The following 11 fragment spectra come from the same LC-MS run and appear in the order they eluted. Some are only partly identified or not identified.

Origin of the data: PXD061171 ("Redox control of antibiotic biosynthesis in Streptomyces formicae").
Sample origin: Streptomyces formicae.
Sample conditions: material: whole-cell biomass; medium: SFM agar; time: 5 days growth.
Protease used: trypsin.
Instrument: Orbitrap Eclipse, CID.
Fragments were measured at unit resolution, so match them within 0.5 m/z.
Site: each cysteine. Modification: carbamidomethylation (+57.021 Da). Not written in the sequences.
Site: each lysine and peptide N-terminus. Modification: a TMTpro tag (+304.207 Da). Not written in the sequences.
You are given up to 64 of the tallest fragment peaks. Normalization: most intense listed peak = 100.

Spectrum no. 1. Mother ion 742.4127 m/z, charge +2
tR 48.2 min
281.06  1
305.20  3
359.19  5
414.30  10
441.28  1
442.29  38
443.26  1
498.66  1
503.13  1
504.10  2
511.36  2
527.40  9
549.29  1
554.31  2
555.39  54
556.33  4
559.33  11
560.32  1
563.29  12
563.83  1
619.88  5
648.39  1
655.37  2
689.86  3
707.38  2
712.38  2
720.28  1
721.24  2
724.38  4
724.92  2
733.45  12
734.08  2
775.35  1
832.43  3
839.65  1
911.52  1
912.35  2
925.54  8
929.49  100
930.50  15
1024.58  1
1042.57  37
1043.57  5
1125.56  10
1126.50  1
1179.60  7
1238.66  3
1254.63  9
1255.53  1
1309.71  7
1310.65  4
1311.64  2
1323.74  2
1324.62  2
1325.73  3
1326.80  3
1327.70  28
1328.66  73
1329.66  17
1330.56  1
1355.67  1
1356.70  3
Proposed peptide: HLPGSEAEIAR
Estimated confidence: near certain
Fragment assignments:
359.19 → y(3)
414.30 → a(1)
442.29 → b(1)
443.26 → b(1) M+1
527.40 → a(2)
555.39 → b(2)
556.33 → b(2) M+1
559.33 → y(5)
560.32 → y(5) M+1
563.29 → b(8)^2+
619.88 → b(9)^2+
655.37 → b(10)^2+
733.45 → precursor-H2O^2+
832.43 → y(8)
925.54 → b(6)
929.49 → y(9)
930.50 → y(9) M+1
1042.57 → y(10)
1043.57 → y(10) M+1
1125.56 → b(8)
1126.50 → b(8) M+1
1238.66 → b(9)
1309.71 → b(10)
1310.65 → b(10) M+1

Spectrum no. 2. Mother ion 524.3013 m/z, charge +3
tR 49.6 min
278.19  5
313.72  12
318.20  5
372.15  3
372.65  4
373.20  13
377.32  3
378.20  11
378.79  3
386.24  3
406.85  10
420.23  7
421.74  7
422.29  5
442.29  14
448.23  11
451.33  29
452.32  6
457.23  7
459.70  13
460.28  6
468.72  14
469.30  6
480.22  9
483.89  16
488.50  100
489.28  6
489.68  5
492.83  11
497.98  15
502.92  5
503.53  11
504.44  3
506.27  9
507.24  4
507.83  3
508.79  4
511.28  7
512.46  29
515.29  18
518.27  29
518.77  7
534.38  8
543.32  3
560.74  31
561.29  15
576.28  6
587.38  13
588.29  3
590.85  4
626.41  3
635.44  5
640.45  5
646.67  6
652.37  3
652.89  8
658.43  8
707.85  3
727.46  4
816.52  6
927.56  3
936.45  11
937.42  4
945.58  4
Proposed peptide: HLAEGTATLPTR
Estimated confidence: near certain
Fragment assignments:
313.72 → b(3)^2+
373.20 → y(3)
378.20 → b(4)^2+
406.85 → b(5)^2+
442.29 → b(1)
448.23 → b(6)-H2O^2+
457.23 → b(6)^2+
483.89 → b(7)-H2O^2+
492.83 → b(7)^2+
508.79 → y(10)^2+
518.27 → precursor-H2O^3+
543.32 → b(8)^2+
587.38 → y(5)
588.29 → y(5) M+1
626.41 → b(3)
658.43 → y(6)
816.52 → y(8)
945.58 → y(9)

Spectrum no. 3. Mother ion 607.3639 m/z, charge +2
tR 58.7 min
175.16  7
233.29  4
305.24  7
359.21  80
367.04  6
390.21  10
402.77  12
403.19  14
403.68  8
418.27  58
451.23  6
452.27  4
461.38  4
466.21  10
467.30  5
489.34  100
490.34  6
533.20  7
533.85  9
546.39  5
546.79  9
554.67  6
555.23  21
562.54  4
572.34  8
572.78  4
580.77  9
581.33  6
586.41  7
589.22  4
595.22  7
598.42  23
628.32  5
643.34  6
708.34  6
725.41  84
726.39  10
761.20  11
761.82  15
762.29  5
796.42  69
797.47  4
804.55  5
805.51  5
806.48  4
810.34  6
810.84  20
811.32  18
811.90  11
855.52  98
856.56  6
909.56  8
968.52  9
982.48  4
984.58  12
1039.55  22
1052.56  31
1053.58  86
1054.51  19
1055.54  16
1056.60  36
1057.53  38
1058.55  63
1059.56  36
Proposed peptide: LAPGPDLAR
Estimated confidence: near certain
Fragment assignments:
175.16 → y(1)
359.21 → y(3)
390.21 → a(1)
418.27 → b(1)
461.38 → a(2)
489.34 → b(2)
490.34 → b(2) M+1
586.41 → b(3)
598.42 → precursor-H2O^2+
628.32 → y(6)
643.34 → b(4)
708.34 → y(7)-NH3
725.41 → y(7)
726.39 → y(7) M+1
796.42 → y(8)
797.47 → y(8) M+1
855.52 → b(6)
856.56 → b(6) M+1
968.52 → b(7)
1039.55 → b(8)

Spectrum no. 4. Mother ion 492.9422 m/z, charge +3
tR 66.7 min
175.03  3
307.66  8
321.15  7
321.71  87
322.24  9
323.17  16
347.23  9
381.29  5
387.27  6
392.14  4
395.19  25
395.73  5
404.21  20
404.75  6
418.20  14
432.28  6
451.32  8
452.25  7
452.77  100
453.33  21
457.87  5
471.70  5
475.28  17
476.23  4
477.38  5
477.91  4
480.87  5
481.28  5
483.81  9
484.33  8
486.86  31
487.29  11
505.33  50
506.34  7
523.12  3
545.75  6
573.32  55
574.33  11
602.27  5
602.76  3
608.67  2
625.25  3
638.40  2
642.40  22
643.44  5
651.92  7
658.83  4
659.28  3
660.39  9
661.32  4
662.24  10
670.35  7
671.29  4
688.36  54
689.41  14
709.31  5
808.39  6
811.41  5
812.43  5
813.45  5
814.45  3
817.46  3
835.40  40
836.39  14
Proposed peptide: SLHFDGELVR
Estimated confidence: near certain
Fragment assignments:
175.03 → y(1)
321.71 → b(3)^2+
387.27 → y(3)
395.19 → b(4)^2+
418.20 → y(7)^2+
452.77 → b(5)^2+
477.38 → a(2)
481.28 → b(6)^2+
486.86 → y(8)^2+
505.33 → b(2)
506.34 → b(2) M+1
545.75 → b(7)^2+
573.32 → y(5)
574.33 → y(5) M+1
602.27 → b(8)^2+
642.40 → b(3)
643.44 → b(3) M+1
651.92 → b(9)^2+
688.36 → y(6)
689.41 → y(6) M+1
817.46 → y(7)-H2O
835.40 → y(7)
836.39 → y(7) M+1

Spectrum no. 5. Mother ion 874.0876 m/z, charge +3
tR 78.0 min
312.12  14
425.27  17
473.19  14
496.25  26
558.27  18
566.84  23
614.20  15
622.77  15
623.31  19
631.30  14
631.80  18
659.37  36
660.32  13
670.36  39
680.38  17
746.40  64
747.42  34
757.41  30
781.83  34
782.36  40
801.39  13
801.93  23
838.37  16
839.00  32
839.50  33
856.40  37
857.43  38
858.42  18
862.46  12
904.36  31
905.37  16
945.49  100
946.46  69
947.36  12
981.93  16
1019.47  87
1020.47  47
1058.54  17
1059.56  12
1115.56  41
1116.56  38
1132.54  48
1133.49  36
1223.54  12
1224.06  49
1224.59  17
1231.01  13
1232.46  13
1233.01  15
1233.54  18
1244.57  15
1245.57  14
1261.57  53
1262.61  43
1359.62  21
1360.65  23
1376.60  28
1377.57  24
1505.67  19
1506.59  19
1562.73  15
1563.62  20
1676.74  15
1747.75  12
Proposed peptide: DSYSFDLEDEGLAQSYALHR
Estimated confidence: near certain
Fragment assignments:
312.12 → y(2)
425.27 → y(3)
473.19 → y(8)^2+
496.25 → y(4)
558.27 → y(10)^2+
623.31 → y(11)^2+
631.30 → b(8)^2+
659.37 → y(5)
660.32 → y(5) M+1
670.36 → b(3)
680.38 → y(12)^2+
746.40 → y(6)
747.42 → y(6) M+1
757.41 → b(4)
781.83 → b(11)^2+
801.39 → y(14)^2+
838.37 → b(12)^2+
856.40 → y(7)-H2O
857.43 → y(7)-NH3
858.42 → y(7)-NH3 M+1
904.36 → b(5)
905.37 → b(5) M+1
945.49 → y(8)
946.46 → y(8) M+1
981.93 → b(15)^2+
1019.47 → b(6)
1020.47 → b(6) M+1
1058.54 → y(9)
1059.56 → y(9) M+1
1115.56 → y(10)
1132.54 → b(7)
1133.49 → b(7) M+1
1224.06 → b(19)^2+
1244.57 → y(11)
1245.57 → y(11) M+1
1261.57 → b(8)
1262.61 → b(8) M+1
1359.62 → y(12)
1376.60 → b(9)
1377.57 → b(9) M+1
1505.67 → b(10)
1506.59 → b(10) M+1
1562.73 → b(11)

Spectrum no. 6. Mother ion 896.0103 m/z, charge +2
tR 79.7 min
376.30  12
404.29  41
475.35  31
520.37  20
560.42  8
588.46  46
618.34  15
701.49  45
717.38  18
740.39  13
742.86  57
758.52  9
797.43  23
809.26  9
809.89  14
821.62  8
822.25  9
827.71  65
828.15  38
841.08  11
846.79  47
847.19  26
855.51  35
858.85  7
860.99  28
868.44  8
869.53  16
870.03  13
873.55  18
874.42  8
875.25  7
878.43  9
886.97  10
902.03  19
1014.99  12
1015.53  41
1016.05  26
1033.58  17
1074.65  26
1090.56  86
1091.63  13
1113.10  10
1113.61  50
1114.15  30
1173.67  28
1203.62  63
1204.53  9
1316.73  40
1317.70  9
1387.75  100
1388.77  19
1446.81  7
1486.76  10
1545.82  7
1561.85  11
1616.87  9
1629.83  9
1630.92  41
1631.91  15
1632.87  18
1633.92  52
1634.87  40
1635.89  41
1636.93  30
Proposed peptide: VALLGCGVVGSEVAR
Estimated confidence: near certain
Fragment assignments:
376.30 → a(1)
404.29 → b(1)
475.35 → b(2)
560.42 → a(3)
588.46 → b(3)
618.34 → y(6)
701.49 → b(4)
717.38 → y(7)
740.39 → b(5)-H2O
758.52 → b(5)
873.55 → y(9)
874.42 → y(9) M+1
886.97 → precursor-H2O^2+
1033.58 → y(10)
1074.65 → b(8)
1090.56 → y(11)
1091.63 → y(11) M+1
1173.67 → b(9)
1203.62 → y(12)
1204.53 → y(12) M+1
1316.73 → y(13)
1387.75 → y(14)
1388.77 → y(14) M+1
1446.81 → b(12)
1545.82 → b(13)
1616.87 → b(14)

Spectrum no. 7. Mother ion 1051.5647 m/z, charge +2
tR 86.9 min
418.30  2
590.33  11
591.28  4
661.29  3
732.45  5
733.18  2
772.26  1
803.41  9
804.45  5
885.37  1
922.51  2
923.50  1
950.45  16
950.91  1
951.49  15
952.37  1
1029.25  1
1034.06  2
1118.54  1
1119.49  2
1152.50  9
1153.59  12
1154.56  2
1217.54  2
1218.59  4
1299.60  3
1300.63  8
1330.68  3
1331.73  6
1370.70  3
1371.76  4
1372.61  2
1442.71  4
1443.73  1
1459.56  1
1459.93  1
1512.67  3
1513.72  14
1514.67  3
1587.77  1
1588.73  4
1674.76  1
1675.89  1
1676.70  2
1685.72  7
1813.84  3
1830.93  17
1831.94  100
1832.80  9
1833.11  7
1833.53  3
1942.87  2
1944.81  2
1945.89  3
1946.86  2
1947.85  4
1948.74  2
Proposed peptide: LGDAAAFPAVLGAEAGDPR
Estimated confidence: near certain
Fragment assignments:
418.30 → b(1)
590.33 → b(3)
591.28 → b(3) M+1
661.29 → b(4)
732.45 → b(5)
772.26 → y(8)
803.41 → b(6)
804.45 → b(6) M+1
950.45 → b(7)
1118.54 → b(9)
1152.50 → y(12)
1217.54 → b(10)
1299.60 → y(13)
1330.68 → b(11)
1370.70 → y(14)
1512.67 → y(16)
1587.77 → b(14)
1813.84 → b(17)-NH3
1830.93 → b(17)

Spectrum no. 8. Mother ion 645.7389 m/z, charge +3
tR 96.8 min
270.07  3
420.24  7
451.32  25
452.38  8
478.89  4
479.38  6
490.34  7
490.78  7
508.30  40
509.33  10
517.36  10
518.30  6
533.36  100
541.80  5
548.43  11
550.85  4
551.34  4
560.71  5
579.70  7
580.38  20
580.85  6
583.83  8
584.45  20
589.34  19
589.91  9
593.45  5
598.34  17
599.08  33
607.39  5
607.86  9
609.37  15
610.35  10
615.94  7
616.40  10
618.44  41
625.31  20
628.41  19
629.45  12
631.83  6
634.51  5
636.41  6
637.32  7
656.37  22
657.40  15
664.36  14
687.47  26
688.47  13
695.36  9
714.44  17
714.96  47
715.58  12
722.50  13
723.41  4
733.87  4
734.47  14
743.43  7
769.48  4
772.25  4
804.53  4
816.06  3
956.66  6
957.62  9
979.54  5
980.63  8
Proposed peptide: AVVIPATPLLGPVDLR
Estimated confidence: likely
Fragment assignments:
490.34 → y(9)^2+
583.83 → b(9)^2+
599.08 → y(5)
625.31 → y(12)^2+
656.37 → y(6)
687.47 → b(4)
688.47 → b(4) M+1
769.48 → y(7)
956.66 → b(7)
979.54 → y(9)

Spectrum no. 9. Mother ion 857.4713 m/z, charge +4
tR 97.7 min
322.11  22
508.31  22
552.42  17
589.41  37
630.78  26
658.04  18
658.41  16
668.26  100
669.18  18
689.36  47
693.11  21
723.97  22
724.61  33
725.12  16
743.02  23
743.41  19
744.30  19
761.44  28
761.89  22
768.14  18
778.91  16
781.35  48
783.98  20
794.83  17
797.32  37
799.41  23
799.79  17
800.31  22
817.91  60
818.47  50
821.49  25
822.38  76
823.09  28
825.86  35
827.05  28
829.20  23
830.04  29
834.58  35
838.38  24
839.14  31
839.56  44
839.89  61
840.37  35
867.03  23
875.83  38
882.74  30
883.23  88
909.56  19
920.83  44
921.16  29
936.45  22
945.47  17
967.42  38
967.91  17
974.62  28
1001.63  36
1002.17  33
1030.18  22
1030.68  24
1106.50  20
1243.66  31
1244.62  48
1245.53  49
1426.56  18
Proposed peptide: IPKPVVAAVNGYALGGGCELALCADFR
Estimated confidence: very likely
Fragment assignments:
322.11 → y(2)
508.31 → y(4)
668.26 → y(5)
669.18 → y(5) M+1
693.11 → b(8)^2+
781.35 → y(6)
799.79 → b(10)^2+
909.56 → b(12)^2+
945.47 → b(13)^2+
1001.63 → b(14)^2+
1030.18 → b(15)^2+

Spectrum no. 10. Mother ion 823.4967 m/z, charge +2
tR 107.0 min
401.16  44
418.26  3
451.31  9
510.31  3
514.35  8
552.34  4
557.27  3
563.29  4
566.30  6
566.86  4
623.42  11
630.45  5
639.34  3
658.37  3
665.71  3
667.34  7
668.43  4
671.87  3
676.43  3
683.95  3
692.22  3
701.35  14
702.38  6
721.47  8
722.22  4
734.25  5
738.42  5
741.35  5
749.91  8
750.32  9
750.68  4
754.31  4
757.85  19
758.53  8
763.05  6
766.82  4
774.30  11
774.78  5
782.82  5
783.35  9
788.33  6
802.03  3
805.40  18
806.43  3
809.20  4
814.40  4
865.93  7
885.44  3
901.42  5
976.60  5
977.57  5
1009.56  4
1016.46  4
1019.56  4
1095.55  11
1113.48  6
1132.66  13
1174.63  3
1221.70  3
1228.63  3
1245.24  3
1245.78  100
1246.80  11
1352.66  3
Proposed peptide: LLVGQGFLLPVGE
Estimated confidence: near certain
Fragment assignments:
401.16 → y(4)
418.26 → b(1)
514.35 → y(5)
630.45 → b(3)
774.30 → y(7)
1016.46 → y(10)
1019.56 → b(7)
1132.66 → b(8)
1245.78 → b(9)
1246.80 → b(9) M+1

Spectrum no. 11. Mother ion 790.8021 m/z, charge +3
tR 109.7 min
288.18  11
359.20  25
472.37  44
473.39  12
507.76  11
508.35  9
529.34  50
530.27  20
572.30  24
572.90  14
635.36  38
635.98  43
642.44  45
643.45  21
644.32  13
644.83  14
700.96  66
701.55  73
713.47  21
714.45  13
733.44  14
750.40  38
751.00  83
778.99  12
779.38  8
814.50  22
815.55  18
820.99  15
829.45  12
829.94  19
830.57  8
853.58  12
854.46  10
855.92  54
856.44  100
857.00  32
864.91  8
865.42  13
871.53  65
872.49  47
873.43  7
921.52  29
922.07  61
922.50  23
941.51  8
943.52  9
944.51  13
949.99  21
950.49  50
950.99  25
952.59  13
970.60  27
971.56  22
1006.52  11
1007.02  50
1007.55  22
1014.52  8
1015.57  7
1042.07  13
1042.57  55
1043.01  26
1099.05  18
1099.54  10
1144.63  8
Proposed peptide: VIDTPLAESGIVGTAIGLALR
Estimated confidence: near certain
Fragment assignments:
288.18 → y(2)
359.20 → y(3)
472.37 → y(4)
473.39 → y(4) M+1
529.34 → y(5)
530.27 → y(5) M+1
635.36 → b(10)-H2O^2+
642.44 → y(6)
643.45 → y(6) M+1
644.83 → b(10)^2+
700.96 → b(11)^2+
713.47 → y(7)
733.44 → b(4)
750.40 → b(12)^2+
778.99 → b(13)^2+
814.50 → y(8)
829.94 → b(14)^2+
855.92 → b(15)-H2O^2+
864.91 → b(15)^2+
871.53 → y(9)
921.52 → b(16)^2+
943.52 → b(6)
950.49 → b(17)^2+
952.59 → y(10)-H2O
970.60 → y(10)
1007.02 → b(18)^2+
1014.52 → b(7)
1042.57 → b(19)^2+